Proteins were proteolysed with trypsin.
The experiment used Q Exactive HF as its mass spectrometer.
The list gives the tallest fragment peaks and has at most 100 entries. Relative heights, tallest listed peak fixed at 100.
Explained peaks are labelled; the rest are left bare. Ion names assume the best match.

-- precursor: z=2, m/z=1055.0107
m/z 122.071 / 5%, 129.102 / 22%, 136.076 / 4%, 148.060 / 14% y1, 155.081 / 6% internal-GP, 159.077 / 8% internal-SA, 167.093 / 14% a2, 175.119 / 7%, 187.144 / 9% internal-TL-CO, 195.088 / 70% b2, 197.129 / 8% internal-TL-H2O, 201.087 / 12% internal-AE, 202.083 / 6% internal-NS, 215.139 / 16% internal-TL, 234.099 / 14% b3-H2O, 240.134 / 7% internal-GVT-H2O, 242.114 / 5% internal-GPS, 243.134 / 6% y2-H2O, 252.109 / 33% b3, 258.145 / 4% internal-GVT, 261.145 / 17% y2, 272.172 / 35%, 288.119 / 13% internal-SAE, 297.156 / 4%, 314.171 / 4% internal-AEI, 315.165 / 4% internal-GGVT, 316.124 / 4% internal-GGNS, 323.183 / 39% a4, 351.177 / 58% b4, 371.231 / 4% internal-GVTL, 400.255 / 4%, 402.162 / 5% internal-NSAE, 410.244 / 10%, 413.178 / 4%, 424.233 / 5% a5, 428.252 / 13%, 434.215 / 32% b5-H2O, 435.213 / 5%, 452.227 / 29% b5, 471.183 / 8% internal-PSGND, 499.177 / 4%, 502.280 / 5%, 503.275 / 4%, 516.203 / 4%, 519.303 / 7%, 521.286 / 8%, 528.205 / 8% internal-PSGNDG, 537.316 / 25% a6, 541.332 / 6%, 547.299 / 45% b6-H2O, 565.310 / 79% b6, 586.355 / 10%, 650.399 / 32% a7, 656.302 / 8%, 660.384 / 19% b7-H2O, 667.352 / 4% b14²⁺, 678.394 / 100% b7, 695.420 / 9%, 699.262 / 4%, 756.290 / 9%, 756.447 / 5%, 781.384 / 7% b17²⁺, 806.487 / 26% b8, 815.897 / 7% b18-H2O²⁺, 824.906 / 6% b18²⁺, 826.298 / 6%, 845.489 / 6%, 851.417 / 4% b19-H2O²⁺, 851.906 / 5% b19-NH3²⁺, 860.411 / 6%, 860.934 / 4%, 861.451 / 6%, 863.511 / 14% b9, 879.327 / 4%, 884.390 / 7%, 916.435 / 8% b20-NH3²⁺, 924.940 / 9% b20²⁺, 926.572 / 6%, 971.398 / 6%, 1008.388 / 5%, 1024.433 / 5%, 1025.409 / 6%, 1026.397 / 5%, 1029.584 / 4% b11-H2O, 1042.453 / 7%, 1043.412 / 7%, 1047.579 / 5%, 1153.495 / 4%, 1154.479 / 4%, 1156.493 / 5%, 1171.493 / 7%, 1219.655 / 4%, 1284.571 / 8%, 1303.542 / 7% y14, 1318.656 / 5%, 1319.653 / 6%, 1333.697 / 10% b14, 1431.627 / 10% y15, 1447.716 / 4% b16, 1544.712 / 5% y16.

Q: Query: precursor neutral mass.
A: 2108.007 Da; that is (m/z − 1.00728) times 2.

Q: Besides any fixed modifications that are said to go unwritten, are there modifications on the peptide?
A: No modifications to list.

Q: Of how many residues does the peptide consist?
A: 22 amino acid residues.

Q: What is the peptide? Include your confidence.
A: HGGVTLIKGPSGNDGGNSAEIE
Probability correct: 99%

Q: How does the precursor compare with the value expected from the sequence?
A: Calc. m/z 1055.0140, error -3.1 ppm.

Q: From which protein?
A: GPI anchored protein, putative (AFUB_066710, B0Y6F1, Aspergillus fumigatus), residues 497 to 518.

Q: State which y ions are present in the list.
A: y1, y2, y14, y15 and y16.

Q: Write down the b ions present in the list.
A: b2, b3, b4, b5, b6, b7, b8, b9, b14, b16, b17, b18 and b20.